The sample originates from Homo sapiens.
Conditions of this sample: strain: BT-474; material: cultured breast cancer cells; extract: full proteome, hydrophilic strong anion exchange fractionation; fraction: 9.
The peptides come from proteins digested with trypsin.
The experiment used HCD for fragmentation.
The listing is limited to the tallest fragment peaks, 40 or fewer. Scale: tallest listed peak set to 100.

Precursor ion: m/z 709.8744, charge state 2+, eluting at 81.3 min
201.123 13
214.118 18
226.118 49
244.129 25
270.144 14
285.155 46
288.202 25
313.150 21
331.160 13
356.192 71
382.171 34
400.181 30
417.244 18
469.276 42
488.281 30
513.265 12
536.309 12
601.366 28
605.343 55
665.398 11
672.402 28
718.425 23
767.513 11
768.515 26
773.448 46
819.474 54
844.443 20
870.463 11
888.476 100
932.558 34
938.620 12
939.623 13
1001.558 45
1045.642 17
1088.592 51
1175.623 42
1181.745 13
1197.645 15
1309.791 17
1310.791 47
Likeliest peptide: (carb)-SLSSLDTALAELR 99%
Formula: C59H103N17O23
Intensity explained: 49%
Bonds covered: 10 of 12
Matched peaks:
288.202,y2
417.244,y3
488.281,y4
601.366,y5
672.402,y6
773.448,y7
888.476,y8
1001.558,y9
1088.592,y10
1175.623,y11
244.129,b2
331.160,b3
870.463,y8-H2O
226.118,b2-H2O
313.150,b3-H2O
400.181,b4-H2O
513.265,b5-H2O
201.123,int. LS